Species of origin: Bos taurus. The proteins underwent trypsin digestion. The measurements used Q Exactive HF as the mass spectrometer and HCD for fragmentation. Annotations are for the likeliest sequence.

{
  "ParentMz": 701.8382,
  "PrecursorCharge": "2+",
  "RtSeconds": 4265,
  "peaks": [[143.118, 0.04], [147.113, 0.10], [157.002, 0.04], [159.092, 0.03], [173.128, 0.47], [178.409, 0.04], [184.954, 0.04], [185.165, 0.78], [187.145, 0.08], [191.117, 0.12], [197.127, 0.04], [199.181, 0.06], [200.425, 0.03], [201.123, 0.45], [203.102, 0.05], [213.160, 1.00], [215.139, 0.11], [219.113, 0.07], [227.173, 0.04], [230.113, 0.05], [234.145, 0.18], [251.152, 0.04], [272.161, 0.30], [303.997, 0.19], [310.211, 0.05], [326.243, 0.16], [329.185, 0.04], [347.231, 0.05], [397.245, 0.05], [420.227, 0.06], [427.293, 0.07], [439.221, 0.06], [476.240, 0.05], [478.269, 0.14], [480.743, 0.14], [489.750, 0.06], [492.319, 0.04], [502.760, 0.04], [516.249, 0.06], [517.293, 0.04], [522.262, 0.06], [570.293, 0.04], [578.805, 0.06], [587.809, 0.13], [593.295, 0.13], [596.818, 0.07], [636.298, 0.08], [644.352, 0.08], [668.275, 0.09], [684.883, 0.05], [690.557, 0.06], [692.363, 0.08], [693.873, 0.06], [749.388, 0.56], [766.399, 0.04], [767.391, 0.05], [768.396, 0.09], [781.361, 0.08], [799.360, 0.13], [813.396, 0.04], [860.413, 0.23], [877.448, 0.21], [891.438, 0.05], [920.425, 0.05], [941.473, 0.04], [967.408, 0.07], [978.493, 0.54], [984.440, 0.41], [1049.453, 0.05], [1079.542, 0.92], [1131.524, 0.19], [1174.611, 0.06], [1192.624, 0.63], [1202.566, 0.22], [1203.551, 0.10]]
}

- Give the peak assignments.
  147.11  y1+
420.23  y3+
636.30  y5+
799.36  y6+
984.44  y8+
1131.52  y9+
201.12  b2+
272.16  b3+
781.36  y6-H2O+
967.41  y8-NH3+
173.13  a2+
159.09  W immonium

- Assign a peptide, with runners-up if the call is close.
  {"SLAFGQYSESWK": "98%"}

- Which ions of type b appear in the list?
  b2 and b3.